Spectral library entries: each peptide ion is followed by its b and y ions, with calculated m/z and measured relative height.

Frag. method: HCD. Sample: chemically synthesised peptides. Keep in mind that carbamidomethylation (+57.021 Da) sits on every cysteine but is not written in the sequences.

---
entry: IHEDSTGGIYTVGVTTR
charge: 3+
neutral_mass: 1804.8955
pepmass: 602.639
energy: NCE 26
mz: [175.12,238.65,248.11,251.15,276.17,316.69,342.15,367.21,370.66,377.21,380.19,399.17,448.75,455.72,476.28,495.22,533.30,537.25,582.25,587.77,632.37,637.31,665.82,683.30,715.35,733.42,740.32,765.88,797.34,896.48,910.43,1009.57,1073.49,1123.61,1174.54,1330.63]
ab: [2,1,1,5,3,4,1,2,1,10,1,3,8,7,13,1,100,6,1,12,33,1,2,1,1,33,3,1,36,23,44,1,9,1,5,1]
annotation: ["y1","y4^2","b4^2","b2","y2","y6^2","b6^2","y7^2","b7^2","y3","b3","b8^2","y8^2","b9^2","y4","b4","y5","b10^2","b5","b11^2","y6","b12^2","b13^2","b6","b14^2","y7","b7","b15^2","b8","y8","b9","y9","b10","y11","b11","b13"]

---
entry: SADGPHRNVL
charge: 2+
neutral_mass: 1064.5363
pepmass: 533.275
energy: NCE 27
mz: [132.10,159.08,231.17,274.10,319.69,331.12,345.21,361.17,368.22,396.73,418.19,454.24,467.73,489.76,501.31,565.24,638.37,721.34,735.43,792.45,835.38,907.47,934.45,978.51]
ab: [2,10,2,7,3,4,1,2,11,76,42,58,100,8,13,7,5,5,11,12,5,11,1,1]
annotation: ["y1","b2","y2","b3","y5^2","b4","y3","b7^2","y6^2","y7^2","b8^2","y8^2","b9^2","y9^2","y4","b6","y5","b7","y6","y7","b8","y8","b9","y9"]

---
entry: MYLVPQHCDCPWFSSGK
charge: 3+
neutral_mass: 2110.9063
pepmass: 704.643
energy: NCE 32
mz: [147.11,204.13,291.17,295.11,378.20,408.20,525.27,690.78,803.33,808.40,852.87,968.43,1083.46,1243.49,1380.55]
ab: [5,15,18,78,32,40,17,40,100,23,21,4,6,12,5]
annotation: ["y1","y2","y3","b2","y4","b3","y5","y11^2","y13^2","y7","y14^2","y8","y9","y10","y11"]

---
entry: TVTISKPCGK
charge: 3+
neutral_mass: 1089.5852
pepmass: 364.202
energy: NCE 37
mz: [147.11,201.12,204.13,302.17,338.68,364.16,395.22,461.22,589.31,676.34,789.43]
ab: [5,11,13,1,1,32,1,100,5,18,1]
annotation: ["y1","b2","y2","b3","y6^2","y3","y7^2","y4","y5","y6","y7"]

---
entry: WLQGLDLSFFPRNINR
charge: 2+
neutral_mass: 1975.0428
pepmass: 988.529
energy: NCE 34
mz: [175.12,516.29,632.35,689.86,774.92,838.95,916.51,1263.70,1801.94]
ab: [27,7,100,12,9,9,5,8,6]
annotation: ["y1","y4","y10^2","y11^2","y13^2","y14^2","y7","y10","b15"]

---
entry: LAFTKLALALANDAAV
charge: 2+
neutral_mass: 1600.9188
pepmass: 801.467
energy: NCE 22
mz: [118.09,185.13,189.12,260.16,332.20,375.19,433.24,465.29,489.23,521.84,557.36,560.27,614.38,635.87,671.89,673.35,707.41,709.41,742.93,744.39,745.46,857.47,858.54,928.51,929.58,1041.59,1042.67,1113.70,1169.69,1227.75,1270.74,1342.77,1413.81]
ab: [3,7,12,7,4,6,6,2,17,4,8,50,5,2,65,34,100,12,68,32,44,18,57,4,54,4,67,25,2,7,2,6,8]
annotation: ["y1","b2","y2","y3","b3","y4","b4","b9^2","y5","b10^2","b11^2","y6","b12^2","y13^2","b13^2","y7","b14^2","y14^2","b15^2","y8","b7","y9","b8","y10","b9","y11","b10","b11","y12","b12","y13","b13","b14"]

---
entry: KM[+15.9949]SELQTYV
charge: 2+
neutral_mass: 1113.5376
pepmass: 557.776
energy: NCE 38
mz: [118.09,276.14,281.15,492.21,605.30,623.34,733.35,834.40]
ab: [52,17,80,77,100,14,65,31]
annotation: ["y1","b2","y2","b4","b5","y5","b6","b7"]

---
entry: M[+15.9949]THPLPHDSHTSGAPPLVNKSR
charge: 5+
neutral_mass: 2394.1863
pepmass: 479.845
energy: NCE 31
mz: [175.12,195.63,249.09,252.65,262.15,302.18,304.19,358.72,386.15,390.25,390.51,407.25,415.70,424.19,455.78,472.21,473.22,483.20,484.26,491.30,495.89,504.29,516.73,519.81,522.61,528.24,563.32,568.29,585.26,596.29,598.29,600.64,603.36,613.85,707.81,716.44,743.33,813.49,910.55,1032.46]
ab: [8,1,4,14,13,8,4,2,8,17,4,16,1,1,100,18,6,1,4,4,68,79,2,8,3,9,10,7,4,10,2,11,42,4,5,8,46,21,8,1]
annotation: ["y1","y3^2","b2","y4^2","y2","y5^2","y8^3","y6^2","b3","y3","b10^3","y7^2","b7^2","b11^3","y8^2","b13^3","b8^2","b4","y14^3","y9^2","b14^3","y4","b9^2","y10^2","y15^3","b15^3","y11^2","y16^3","b10^2","b5","b17^3","y17^3","y5","y12^2","b13^2","y6","b14^2","y7","y8","b9"]

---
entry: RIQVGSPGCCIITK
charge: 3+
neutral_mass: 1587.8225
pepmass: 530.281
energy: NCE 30
mz: [147.11,199.63,248.16,249.16,270.19,277.67,317.68,321.19,361.24,397.70,398.25,474.33,474.74,478.24,497.32,554.34,634.36,641.37,721.87,794.39,851.41,948.46,955.48,1035.50,1092.52,1115.51]
ab: [15,4,19,5,3,6,1,6,10,4,29,5,100,1,14,35,14,74,2,19,32,27,1,2,2,1]
annotation: ["y1","b3^2","y2","b4^2","b2","b5^2","y5^2","b6^2","y3","y6^2","b3","y4","y8^2","b9^2","b4","b5","y5","b6","b13^2","y6","y7","y8","b9","y9","y10","b10"]

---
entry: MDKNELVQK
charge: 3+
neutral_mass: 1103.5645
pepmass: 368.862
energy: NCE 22
mz: [147.11,187.62,244.17,245.11,247.07,275.17,308.69,309.63,365.71,366.17,374.24,375.17,415.71,429.76,487.27,489.21,616.37,618.26,730.41,731.34,830.41]
ab: [10,2,2,1,2,10,1,5,1,4,36,1,1,15,100,2,3,11,10,2,1]
annotation: ["y1","y3^2","y4^2","b4^2","b2","y2","y5^2","b5^2","y6^2","b6^2","y3","b3","b7^2","y7^2","y8^2","b4","y5","b5","y6","b6","b7"]